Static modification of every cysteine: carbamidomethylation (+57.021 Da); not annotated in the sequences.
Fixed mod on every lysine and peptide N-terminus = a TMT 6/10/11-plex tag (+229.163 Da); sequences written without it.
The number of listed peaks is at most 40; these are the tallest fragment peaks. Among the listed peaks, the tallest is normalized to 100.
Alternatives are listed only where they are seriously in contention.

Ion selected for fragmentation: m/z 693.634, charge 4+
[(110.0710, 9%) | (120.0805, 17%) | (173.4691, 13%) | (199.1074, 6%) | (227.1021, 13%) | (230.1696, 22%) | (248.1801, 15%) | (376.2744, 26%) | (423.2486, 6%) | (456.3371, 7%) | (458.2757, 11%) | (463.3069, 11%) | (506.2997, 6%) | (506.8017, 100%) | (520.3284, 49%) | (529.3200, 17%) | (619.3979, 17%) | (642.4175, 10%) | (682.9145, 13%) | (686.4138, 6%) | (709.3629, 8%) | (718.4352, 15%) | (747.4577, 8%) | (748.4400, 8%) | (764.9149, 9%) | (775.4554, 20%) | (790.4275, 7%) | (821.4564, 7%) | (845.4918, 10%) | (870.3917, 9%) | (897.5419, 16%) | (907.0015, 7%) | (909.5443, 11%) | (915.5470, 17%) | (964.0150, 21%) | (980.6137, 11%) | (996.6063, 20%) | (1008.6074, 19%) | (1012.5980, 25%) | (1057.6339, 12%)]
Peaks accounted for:
ion	m/z
y1+	376.2744
y2+	463.3069
y3+	520.3284
y4+	619.3979
y5+	748.4400
y6+	845.4918
y6++	423.2486
b4+	1057.6339
b4++	529.3200
b7++	682.9145
b8++	718.4352
b9++	775.4554
b12++	964.0150
imm. H	110.0710
imm. F	120.0805
cleaved tag	230.1696
Top candidate: HKWFPPLANFDDPEVGSK
P(correct): 0.99
Mods: only the fixed ones
Calculated monoisotopic mass: 2770.5051 Da
Cleavages seen: 10 of 17
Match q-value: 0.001
From protein: Serum paraoxonase/arylesterase-like protein (CTHT_0068650, G0SH45)
Location: 81-98
Neutral mass: 2770.507 Da
Order taken from the database: H1-F4, P5-L7, F10-D12

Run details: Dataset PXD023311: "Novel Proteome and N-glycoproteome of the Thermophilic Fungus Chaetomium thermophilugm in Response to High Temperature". Sample organism: Thermochaetoides thermophila. Sample conditions: strain: CGMCC 3.17990; material: mycelium; medium: CCM medium; time: 3 days growth; temperature: 30, 50 and 55 °C mixed in one TMT set; fraction: 12. The protease used was trypsin. Which instrument and fragmentation? Q Exactive Plus and HCD.